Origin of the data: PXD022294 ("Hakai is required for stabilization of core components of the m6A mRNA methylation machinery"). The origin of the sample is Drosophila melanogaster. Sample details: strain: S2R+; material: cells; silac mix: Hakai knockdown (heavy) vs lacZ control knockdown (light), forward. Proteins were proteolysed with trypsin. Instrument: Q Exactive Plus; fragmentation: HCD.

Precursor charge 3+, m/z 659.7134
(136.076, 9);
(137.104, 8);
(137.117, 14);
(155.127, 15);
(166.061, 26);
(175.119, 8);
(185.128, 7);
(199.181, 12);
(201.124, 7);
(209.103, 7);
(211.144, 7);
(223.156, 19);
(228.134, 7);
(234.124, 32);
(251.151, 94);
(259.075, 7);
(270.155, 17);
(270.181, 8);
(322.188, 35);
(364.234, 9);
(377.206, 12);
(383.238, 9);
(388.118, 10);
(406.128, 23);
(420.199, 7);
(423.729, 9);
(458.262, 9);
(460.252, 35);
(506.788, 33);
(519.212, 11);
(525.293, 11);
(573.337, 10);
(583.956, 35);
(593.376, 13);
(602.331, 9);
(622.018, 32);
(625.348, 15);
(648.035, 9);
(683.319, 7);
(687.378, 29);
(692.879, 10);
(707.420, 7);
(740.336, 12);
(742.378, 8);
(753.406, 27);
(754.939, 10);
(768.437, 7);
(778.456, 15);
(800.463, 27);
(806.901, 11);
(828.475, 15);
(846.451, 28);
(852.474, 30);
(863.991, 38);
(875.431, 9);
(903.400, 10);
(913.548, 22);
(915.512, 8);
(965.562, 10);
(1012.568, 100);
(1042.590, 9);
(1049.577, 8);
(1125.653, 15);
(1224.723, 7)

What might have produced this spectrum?
LHAFGVQVLPHANPLLDK[Label:13C(6)15N(2)]
Posterior probability: 0.99

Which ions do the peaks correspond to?
1012.568  y9
251.151  b2
863.991  y16++
322.188  b3
506.788  y9++
622.018  y17+++
852.474  b8
753.406  b7
223.156  a2
270.155  y2
625.348  b6
828.475  y15++
778.456  y7
155.127  y1
1125.653  y10
137.117  y1-H2O
593.376  y5
377.206  b7++
965.562  b9
754.939  y14++
692.879  b13++
383.238  y3
458.262  y8++
915.512  y8
1224.723  y11
228.134  int VQ
211.144  int LP
707.420  y6
420.199  int PHAN
209.103  int HA